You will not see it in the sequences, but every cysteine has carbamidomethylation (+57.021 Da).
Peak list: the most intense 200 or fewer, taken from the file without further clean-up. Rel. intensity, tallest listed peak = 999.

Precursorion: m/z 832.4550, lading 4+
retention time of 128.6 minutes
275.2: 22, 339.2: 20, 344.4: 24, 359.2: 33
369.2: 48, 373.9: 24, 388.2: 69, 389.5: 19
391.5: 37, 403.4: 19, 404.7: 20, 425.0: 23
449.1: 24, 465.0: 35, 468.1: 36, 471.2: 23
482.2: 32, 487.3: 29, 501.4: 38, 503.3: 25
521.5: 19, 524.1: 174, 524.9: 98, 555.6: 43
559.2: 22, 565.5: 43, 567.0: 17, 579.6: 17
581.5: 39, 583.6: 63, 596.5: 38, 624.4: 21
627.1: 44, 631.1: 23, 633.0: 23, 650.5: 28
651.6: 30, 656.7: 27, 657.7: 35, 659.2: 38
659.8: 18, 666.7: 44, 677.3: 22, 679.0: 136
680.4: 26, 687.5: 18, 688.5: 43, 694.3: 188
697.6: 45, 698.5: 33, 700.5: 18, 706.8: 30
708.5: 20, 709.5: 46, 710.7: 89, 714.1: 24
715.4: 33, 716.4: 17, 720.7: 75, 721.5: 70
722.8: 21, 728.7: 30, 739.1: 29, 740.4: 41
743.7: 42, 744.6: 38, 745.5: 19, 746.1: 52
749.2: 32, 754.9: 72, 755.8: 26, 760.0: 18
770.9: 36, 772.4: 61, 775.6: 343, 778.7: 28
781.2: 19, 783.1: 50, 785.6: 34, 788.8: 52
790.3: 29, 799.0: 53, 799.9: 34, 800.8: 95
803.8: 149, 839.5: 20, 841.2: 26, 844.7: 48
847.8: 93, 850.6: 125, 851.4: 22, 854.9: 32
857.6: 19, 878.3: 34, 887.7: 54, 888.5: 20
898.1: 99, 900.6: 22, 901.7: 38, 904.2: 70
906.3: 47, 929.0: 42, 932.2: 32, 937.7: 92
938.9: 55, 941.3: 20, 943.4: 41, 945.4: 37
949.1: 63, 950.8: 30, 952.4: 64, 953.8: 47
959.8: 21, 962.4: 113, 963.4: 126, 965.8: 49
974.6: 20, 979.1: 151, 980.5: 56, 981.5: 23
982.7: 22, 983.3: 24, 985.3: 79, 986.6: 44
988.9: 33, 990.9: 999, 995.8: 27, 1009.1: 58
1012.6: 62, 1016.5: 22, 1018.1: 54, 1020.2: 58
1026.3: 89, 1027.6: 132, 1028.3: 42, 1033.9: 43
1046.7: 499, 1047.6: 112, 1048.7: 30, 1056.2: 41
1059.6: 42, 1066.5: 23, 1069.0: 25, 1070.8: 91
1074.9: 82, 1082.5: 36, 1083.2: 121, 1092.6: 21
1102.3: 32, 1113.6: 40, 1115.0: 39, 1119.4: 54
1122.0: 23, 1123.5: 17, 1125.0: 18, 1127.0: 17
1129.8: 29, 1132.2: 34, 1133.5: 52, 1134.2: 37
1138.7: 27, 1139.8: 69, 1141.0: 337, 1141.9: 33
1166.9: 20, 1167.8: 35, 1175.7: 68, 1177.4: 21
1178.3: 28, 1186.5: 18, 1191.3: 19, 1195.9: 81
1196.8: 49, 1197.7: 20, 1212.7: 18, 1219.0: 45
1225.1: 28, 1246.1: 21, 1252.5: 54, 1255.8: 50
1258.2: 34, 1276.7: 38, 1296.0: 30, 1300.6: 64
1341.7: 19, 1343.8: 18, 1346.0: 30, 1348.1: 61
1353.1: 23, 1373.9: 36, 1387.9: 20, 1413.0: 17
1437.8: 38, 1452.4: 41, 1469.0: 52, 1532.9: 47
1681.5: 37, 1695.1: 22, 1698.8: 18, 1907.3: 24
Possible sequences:
1) DIKPQLELIEDEEKLKQTEPVEAYVIQK as its M+1 isotope: possible
2) DIKPQLELIEDEEKLKQ(deam)TEPVEAYVIQK: unlikely
3) DIKPQ(deam)LELIEDEEKLKQTEPVEAYVIQK: unlikely
Observed mass: 3325.791 Da (M+1 peak)
Ion assignments, taking the likeliest candidate:
y2+ +QK	275.2
y5+ +YVI	650.5
y7+ +EA	850.6
y9+ +PV	1046.7
y9++	524.1
y10+ +E	1175.7
y13+ +KQT	1532.9
y25+++	990.9
b8+	937.7
b19++	1141.0
y18-H2O+++	710.7
y26-H2O+++	1027.6
y7+ 13C	851.4
b8+ 13C	938.9
y9+ 13C	1047.6

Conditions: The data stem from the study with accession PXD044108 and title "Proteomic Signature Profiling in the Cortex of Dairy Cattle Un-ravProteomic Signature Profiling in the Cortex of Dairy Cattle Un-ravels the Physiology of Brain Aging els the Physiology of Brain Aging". This sample is of Bos taurus origin. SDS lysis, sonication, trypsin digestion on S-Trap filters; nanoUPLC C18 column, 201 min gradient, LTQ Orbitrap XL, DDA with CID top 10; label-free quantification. Cleaved with trypsin. Fragmentation was carried out by CID. The fragment scans are low resolution (about ±0.5 m/z).